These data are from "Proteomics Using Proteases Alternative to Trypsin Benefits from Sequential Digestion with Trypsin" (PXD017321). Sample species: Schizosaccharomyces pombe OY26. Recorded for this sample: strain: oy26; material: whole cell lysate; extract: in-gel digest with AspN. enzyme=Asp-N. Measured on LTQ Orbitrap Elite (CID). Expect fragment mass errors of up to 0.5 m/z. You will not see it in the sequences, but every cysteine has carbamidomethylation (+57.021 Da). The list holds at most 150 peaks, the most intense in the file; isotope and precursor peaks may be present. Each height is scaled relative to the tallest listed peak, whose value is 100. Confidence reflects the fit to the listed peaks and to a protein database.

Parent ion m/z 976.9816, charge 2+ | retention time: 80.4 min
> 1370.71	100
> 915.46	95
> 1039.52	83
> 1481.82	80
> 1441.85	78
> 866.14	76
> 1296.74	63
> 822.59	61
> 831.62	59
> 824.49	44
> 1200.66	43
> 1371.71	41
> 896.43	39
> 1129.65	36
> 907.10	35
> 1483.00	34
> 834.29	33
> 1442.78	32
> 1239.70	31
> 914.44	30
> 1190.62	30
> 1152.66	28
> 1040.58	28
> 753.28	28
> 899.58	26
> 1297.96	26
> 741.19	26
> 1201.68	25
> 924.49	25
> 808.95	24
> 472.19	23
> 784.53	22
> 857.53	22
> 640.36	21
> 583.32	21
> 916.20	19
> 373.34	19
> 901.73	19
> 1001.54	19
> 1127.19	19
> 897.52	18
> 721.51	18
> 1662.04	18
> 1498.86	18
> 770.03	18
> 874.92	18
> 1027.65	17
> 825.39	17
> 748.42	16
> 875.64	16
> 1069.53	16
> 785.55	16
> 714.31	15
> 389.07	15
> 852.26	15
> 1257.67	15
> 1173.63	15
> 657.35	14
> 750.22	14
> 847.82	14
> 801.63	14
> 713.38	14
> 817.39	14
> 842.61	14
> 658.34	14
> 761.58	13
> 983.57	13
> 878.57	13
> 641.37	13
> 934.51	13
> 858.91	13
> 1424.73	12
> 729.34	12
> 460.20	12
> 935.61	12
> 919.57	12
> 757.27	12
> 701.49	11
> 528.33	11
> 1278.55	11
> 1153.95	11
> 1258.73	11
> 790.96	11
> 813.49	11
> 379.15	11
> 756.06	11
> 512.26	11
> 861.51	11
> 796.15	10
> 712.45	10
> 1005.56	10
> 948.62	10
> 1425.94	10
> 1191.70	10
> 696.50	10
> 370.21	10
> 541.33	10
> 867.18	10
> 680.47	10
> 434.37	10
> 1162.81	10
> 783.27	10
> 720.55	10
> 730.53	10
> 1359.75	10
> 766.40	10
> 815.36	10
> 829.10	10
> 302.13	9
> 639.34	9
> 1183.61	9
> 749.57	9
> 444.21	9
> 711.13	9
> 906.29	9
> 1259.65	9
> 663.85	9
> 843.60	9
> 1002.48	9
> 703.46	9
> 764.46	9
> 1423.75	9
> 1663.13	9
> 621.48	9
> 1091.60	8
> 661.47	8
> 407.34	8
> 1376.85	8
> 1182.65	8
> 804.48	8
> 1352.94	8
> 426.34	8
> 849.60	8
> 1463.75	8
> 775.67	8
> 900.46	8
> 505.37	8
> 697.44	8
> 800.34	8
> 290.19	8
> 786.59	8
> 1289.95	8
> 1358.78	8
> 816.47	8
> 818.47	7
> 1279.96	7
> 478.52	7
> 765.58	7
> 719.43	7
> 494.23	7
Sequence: DEGAVGQGSLSKAGLAGYSVS
P(correct): 99%
Competing matches: none
PTMs: none
Chemical formula: C82H133N23O32
Monoisotopic mass: 1951.9487 Da
Precursor error: -0.0 ppm
Matched intensity: 44%
Bonds covered: 16 of 20
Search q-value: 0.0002
Precursor neutral mass: 1951.949 Da
Residues the ladder does not order: E2-G3, G6-Q7, S19-S21
Assigned peaks: 1370.71 b15, 1039.52 y11, 1481.82 y16, 1441.85 b16, 1296.74 y14, 831.62 b18^2+, 824.49 y9, 1200.66 b13, 1371.71 b15 13C, 896.43 b10-18, 1129.65 b12, 1483.00 y16 13C, 1442.78 b16 13C, 1239.70 y13, 914.44 b10, 1152.66 y12, 1040.58 y11 13C, 753.28 y8, 1201.68 b13 13C, 472.19 b5, 583.32 y6, 1001.54 b11, 897.52 b10-18 13C, 1498.86 b17, 825.39 y9 13C, 714.31 b8, 1257.67 b14, 657.35 b7, 934.51 y10-18, 1424.73 y15 or b16-17, 919.57 y20^2+, 1258.73 b14 13C, 790.96 y17^2+, 512.26 y5, 696.50 y7, 302.13 b3, 639.34 b7-18, 1183.61 b13-17, 444.21 a5, 1002.48 b11 13C, 1423.75 b16-18, 1182.65 b13-18, 1463.75 y16-18, 494.23 y5-18